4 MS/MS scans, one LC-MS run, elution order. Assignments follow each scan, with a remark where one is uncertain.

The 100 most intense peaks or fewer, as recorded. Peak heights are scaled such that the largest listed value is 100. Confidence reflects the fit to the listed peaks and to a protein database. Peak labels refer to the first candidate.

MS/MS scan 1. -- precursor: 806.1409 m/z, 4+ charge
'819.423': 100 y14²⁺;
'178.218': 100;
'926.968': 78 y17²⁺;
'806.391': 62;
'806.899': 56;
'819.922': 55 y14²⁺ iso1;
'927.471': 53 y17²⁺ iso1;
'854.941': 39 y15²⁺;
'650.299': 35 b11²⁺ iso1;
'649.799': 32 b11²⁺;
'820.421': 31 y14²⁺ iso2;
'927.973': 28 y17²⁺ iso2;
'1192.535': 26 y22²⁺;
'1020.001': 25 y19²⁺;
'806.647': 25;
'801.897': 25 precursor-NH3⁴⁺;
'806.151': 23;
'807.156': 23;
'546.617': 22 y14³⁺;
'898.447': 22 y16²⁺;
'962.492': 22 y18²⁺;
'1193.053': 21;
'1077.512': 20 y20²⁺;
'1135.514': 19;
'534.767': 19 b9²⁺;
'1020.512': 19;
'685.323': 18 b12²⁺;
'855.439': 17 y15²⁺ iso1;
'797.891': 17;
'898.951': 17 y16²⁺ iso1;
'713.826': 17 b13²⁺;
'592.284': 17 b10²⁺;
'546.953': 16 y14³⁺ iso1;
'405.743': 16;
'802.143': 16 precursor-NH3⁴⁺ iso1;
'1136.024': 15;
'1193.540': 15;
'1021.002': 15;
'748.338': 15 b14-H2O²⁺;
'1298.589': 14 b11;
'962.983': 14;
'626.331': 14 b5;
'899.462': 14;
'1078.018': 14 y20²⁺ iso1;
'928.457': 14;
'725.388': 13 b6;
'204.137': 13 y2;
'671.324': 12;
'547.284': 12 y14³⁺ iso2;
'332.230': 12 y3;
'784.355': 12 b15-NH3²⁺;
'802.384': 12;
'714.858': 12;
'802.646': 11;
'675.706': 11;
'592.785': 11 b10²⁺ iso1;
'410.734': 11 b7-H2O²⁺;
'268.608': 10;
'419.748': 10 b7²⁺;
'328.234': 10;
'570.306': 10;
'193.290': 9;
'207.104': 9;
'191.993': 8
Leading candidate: RKPEDVLDDDDAGSAPLK[GG]SSGQHQNDKGK 0.70 or RKPEDVLDDDDAGSAPLKSSGQHQNDKGK[GG] 0.15 or RKPEDVLDDDDAGSAPLKSSGQHQNDK[GG]GK 0.05
The peaks do not settle the modification site.

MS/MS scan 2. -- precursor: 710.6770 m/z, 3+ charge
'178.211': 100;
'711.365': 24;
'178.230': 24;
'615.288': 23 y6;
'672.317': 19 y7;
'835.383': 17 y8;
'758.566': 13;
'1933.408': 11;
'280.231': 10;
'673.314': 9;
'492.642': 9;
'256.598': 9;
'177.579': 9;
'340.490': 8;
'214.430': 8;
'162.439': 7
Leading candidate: FGM[Oxidation]TPSK[GG]GVLFYGPPGC[Carbamidomethyl]GK 0.60

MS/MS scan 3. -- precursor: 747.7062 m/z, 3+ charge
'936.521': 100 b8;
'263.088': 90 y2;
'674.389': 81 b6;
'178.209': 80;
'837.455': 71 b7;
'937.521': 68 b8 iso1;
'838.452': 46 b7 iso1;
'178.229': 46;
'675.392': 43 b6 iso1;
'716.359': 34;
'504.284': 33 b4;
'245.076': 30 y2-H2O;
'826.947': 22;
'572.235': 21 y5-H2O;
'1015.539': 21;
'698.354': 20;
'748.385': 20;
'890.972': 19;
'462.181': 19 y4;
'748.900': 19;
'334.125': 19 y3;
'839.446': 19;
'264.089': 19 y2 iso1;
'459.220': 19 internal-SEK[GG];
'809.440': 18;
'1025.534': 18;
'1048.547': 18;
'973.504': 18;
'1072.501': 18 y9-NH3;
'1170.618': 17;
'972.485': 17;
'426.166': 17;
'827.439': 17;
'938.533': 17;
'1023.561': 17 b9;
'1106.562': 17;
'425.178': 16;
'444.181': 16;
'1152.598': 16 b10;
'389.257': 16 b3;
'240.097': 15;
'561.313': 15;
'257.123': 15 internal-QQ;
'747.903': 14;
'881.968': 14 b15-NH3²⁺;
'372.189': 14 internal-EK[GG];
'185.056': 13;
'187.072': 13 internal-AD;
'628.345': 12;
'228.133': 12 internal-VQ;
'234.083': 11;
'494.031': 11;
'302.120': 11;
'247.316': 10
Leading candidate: KFLDGIYVSEK[GG]GTVQQADE 0.99
Modifications: a diglycine remnant of ubiquitin on K11
Theoretical neutral mass: 2240.0961 Da
Backbone bonds with an ion: 10 of 18

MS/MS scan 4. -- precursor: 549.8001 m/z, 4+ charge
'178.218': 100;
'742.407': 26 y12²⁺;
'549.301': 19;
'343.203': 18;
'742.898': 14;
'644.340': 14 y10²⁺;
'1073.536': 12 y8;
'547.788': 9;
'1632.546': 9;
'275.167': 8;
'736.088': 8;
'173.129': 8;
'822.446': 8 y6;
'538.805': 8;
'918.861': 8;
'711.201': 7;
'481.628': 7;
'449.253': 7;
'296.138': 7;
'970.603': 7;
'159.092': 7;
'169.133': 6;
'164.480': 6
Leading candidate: K[GG]GGKDIPVTIHNLEEYLR 0.40 or KGGK[GG]DIPVTIHNLEEYLR 0.20
The peaks do not settle the modification site.

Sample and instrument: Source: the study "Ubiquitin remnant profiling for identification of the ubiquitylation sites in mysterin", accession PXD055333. The specimen is from Homo sapiens. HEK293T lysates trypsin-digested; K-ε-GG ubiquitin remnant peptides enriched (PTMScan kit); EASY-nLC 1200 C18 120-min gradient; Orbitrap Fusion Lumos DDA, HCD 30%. Sample details: strain: HEK293T; material: cells; extract: K-ε-GG ubiquitin remnant peptide enrichment. Digestion of the proteins employed trypsin. The instrument was Orbitrap Fusion Lumos, and the fragmentation method was HCD.